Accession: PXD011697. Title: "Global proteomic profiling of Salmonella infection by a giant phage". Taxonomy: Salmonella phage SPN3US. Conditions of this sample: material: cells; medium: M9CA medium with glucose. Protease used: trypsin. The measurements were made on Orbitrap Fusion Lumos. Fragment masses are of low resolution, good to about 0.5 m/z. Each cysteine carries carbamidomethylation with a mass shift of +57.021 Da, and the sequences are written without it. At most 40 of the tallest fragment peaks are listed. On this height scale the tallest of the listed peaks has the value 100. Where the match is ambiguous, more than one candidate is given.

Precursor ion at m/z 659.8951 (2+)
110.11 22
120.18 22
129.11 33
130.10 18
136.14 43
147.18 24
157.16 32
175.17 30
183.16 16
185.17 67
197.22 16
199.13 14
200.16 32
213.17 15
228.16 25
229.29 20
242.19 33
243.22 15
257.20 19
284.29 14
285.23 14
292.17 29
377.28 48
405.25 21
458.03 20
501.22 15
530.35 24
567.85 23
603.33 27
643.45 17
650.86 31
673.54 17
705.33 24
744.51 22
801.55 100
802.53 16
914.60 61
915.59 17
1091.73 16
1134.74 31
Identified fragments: 129.11 [y1-H2O] | 136.14 [imm Y] | 147.18 [y1] | 157.16 [a2] | 185.17 [b2] | 242.19 [b3] | 285.23 [y2-H2O] | 377.28 [a4] | 405.25 [b4] | 458.03 [y8 2+] | 530.35 [y4] | 567.85 [y10 2+] | 603.33 [y11 2+] | 643.45 [y5] | 650.86 [precursor-H2O 2+] | 744.51 [y6] | 801.55 [y7] | 802.53 [y7 isotope] | 914.60 [y8] | 915.59 [y8 isotope] | 1134.74 [y10]
Plausible peptides:
1. IAGYLGTLNLRK (secure)
Calculated monoisotopic mass: 1317.7769 Da; Intensity explained: 65%; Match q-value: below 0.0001; Taxon: Salmonella phage